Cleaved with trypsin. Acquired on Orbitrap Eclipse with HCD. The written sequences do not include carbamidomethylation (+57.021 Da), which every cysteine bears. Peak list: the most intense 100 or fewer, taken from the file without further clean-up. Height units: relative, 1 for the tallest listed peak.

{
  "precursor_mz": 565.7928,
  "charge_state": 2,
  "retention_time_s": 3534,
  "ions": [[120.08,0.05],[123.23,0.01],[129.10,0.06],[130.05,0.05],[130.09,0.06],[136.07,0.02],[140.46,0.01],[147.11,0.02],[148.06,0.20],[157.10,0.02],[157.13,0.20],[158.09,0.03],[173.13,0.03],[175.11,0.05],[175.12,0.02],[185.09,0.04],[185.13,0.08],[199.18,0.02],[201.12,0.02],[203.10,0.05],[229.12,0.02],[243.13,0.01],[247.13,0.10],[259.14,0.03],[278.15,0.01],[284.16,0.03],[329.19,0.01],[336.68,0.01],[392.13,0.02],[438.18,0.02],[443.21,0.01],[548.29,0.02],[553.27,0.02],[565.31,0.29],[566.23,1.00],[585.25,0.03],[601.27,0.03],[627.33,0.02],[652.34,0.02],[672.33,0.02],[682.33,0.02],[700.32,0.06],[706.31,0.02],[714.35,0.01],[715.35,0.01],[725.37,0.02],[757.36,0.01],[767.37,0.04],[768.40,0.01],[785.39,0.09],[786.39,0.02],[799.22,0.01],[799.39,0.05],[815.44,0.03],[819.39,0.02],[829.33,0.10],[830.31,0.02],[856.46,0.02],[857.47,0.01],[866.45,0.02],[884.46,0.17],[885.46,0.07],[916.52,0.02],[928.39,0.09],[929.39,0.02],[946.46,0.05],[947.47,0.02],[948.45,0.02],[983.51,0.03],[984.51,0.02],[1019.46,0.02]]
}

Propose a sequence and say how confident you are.
#1 AIFTGHSAVVE [99%]

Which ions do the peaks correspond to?
120.08 [F immonium], 130.05 [y1-H2O], 148.06 [y1], 157.13 [a2], 185.13 [b2], 229.12 [y2-H2O], 247.13 [y2], 627.33 [b6], 714.35 [b7], 767.37 [b8-H2O], 785.39 [b8], 786.39 [b8 iso1], 799.39 [y8], 856.46 [a9], 857.47 [a9 iso1], 866.45 [b9-H2O], 884.46 [b9], 885.46 [b9 iso1], 946.46 [y9], 947.47 [y9 iso1]